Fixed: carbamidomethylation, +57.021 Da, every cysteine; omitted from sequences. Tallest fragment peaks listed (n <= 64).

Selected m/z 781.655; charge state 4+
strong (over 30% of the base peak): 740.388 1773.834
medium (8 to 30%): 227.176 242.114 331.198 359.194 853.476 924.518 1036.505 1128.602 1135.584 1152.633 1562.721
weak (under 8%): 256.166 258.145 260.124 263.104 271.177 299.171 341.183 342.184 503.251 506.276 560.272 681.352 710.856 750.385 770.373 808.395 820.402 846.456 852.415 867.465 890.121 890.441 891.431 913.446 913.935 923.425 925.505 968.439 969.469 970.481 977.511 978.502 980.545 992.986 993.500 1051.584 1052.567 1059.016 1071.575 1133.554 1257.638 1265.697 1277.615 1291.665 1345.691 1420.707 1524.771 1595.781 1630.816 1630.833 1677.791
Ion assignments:
506.276: y4
740.388: y6
853.476: y7
924.518: y8
1071.575: y9
1128.602: y10
1257.638: y11
1420.707: y12
710.856: y12^2
1630.833: y14
260.124: b3
359.194: b4
242.114: b3-H2O
341.183: b4-H2O
331.198: a4
256.166: GVV internal
258.145: TGV internal
503.251: PIYE internal
560.272: PIYEG internal
Proposed peptide: TTGVVLDAGDGVTHAVPIYEGFAIPHSIMR, fairly confident
Monoisotopic mass: 3122.5859 Da
Intensity explained: 44%
Protein match: Actin related protein 1, centractin (actr1b, Q7ZUZ2)
Protein positions: 153-182
Species: Danio rerio
Measured neutral mass: 3122.591 Da

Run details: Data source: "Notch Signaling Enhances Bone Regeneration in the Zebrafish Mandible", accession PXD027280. Source species: Danio rerio. Conditions of this sample: material: regenerating mandible tissue. Proteolytic enzyme: trypsin. Acquisition was done on Q Exactive HF. Note that fragments of known charge are reported as if singly charged.